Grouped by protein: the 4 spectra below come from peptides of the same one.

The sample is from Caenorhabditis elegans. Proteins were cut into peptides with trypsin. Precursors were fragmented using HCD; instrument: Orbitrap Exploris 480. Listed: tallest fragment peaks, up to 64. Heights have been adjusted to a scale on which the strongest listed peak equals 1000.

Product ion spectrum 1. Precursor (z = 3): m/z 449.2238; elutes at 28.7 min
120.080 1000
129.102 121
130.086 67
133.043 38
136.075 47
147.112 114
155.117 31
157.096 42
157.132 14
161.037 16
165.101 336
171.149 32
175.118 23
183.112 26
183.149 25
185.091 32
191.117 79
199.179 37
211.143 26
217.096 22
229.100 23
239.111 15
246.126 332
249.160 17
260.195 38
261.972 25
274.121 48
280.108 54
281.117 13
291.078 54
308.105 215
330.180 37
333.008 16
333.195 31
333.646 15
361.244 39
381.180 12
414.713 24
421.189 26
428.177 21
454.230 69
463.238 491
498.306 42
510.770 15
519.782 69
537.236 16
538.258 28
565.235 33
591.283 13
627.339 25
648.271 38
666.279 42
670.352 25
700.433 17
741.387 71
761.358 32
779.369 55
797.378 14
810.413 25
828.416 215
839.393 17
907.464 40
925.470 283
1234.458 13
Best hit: FC(+57.02)LPSNEHTLK, 0.99
Annotated peaks:
imm. F: 120.08
y(1)-H2O: 129.10
y(1)-NH3: 130.09
imm. C(cam): 133.04
y(1): 147.11
int PS-CO: 157.10
int LP-CO: 183.15
int PS: 185.09
int LP: 211.14
int HT: 239.11
int C(+57.02)L-CO: 246.13
y(2): 260.20
int C(+57.02)L: 274.12
a(2): 280.11
b(2): 308.11
y(3): 361.24
y(7)++: 414.71
b(3): 421.19
int PSNE: 428.18
y(8)-H2O++: 454.23
y(8)++: 463.24
y(4): 498.31
y(9)-H2O++: 510.77
y(9)++: 519.78
int PSNEH: 565.24
y(5): 627.34
int PSNEHT: 666.28
y(6): 741.39
y(7)-H2O: 810.41
y(7): 828.42
y(8)-H2O: 907.46
y(8): 925.47

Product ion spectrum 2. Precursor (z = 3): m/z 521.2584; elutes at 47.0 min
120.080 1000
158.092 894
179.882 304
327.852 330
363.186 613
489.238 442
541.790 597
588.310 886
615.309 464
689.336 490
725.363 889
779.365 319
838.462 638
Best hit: NAFM(+15.99)MLLHVDQAR, 0.95; alternatively NAFMM(+15.99)LLHVDQAR, 0.05
The doubt is over which residue is modified.
Annotated peaks, taking the likeliest candidate:
imm. F: 120.08
a(2): 158.09
y(6)++: 363.19
y(4): 489.24
y(9)++: 541.79
y(5): 588.31
y(10)++: 615.31
y(6): 725.36
y(7): 838.46

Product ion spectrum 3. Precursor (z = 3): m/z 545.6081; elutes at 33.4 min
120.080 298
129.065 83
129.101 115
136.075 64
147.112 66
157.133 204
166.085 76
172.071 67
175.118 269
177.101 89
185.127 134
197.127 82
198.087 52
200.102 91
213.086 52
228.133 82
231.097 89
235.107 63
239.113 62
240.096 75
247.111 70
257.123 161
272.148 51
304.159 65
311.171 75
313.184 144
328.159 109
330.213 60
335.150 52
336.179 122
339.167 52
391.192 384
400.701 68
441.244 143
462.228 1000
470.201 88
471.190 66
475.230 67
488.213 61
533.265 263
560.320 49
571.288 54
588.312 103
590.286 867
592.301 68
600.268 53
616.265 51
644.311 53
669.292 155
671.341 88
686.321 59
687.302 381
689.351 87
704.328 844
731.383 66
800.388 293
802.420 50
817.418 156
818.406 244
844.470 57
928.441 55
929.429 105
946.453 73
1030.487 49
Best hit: LAQQFTELNGAASER, 0.99
Annotated peaks:
imm. F: 120.08
int GA: 129.07
a(2): 157.13
int NG: 172.07
y(1): 175.12
b(2): 185.13
int AQ: 200.10
int TE-H2O: 213.09
int LN: 228.13
int TE: 231.10
int QQ: 257.12
y(2): 304.16
b(3): 313.18
int AQQ: 328.16
y(3): 391.19
b(4): 441.24
y(4): 462.23
int AQQF: 475.23
y(5): 533.27
a(5): 560.32
b(5)-NH3: 571.29
b(5): 588.31
y(6): 590.29
b(6)-H2O: 671.34
y(7)-H2O: 686.32
y(7)-NH3: 687.30
b(6): 689.35
y(7): 704.33
b(7)-H2O: 800.39
y(8): 817.42
b(7): 818.41
y(9)-H2O: 928.44
y(9)-NH3: 929.43
y(9): 946.45

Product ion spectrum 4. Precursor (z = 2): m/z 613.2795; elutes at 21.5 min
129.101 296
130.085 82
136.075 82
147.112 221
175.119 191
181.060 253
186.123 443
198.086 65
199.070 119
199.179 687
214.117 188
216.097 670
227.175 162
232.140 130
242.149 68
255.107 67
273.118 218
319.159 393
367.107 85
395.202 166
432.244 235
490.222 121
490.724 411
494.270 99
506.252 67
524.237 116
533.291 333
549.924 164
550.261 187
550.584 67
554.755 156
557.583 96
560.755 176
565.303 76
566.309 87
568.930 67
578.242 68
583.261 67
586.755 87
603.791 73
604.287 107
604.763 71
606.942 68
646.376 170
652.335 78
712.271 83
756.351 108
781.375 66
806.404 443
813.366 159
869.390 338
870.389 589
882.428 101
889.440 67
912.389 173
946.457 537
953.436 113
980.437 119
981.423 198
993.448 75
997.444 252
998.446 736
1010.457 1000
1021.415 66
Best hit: SQGM(+15.99)C(+57.02)LTLGDK, 0.99
Annotated peaks:
y(1)-H2O: 129.10
y(1)-NH3: 130.09
y(1): 147.11
b(2)-H2O: 198.09
b(2)-NH3: 199.07
b(2): 216.10
b(3)-H2O: 255.11
b(3): 273.12
y(3): 319.16
y(4): 432.24
y(5): 533.29
y(10)-H2O++: 560.76
prec-NH3++: 604.76
y(6): 646.38
y(7): 806.40
y(8)-CH4SO: 889.44
y(9)-CH4SO: 946.46
y(8): 953.44
y(9): 1010.46

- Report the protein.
  Coatomer subunit beta (copb-1, Q9TYL9).

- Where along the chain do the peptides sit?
  FCLPSNEHTLK (66-76), NAFMMLLHVDQAR (193-205), LAQQFTELNGAASER (564-578), SQGMCLTLGDK (942-952).

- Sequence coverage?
  Covered residues: 50/971 (5%).